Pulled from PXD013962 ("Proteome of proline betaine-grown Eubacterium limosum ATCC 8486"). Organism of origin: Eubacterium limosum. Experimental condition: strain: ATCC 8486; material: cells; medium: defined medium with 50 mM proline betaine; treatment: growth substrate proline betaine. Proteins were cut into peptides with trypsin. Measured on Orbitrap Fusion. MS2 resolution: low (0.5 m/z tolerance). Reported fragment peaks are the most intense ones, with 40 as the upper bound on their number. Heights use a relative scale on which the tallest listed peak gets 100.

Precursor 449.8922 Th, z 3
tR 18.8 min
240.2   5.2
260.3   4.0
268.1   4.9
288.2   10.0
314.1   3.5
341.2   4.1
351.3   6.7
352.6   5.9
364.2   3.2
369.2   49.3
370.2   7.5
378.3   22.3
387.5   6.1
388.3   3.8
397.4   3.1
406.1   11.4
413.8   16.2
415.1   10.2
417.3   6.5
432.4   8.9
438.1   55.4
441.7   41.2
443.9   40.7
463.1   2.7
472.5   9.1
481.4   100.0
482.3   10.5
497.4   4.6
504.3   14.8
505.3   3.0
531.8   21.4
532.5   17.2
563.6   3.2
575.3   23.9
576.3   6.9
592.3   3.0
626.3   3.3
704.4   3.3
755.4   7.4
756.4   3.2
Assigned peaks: 260.3 (y2), 268.1 (b3-H2O), 288.2 (y5²⁺), 369.2 (b4-H2O), 370.2 (b4-H2O isotope), 378.3 (b7-H2O²⁺), 413.8 (b8-H2O²⁺), 417.3 (y7²⁺), 443.9 (precursor-H2O³⁺), 472.5 (y8-H2O²⁺), 481.4 (y8²⁺), 504.3 (y4), 505.3 (y4 isotope), 531.8 (y9²⁺), 575.3 (y5), 576.3 (y5 isotope), 704.4 (y6)
Likeliest peptide: EGVTKEEADEIK (0.99)
Molecular formula: C56H94N14O24
Monoisotopic mass: 1346.6565 Da
Error: -1.3 ppm
Intensity explained: 61%
From protein: Large ribosomal subunit protein bL12 (rplL, A0A0U3G159)
Position in protein: 102-113
Taxon: Eubacterium limosum
Precursor neutral mass: 1346.655 Da
Order not fixed by the main ion series: E1-V3, D9-E10, I11-K12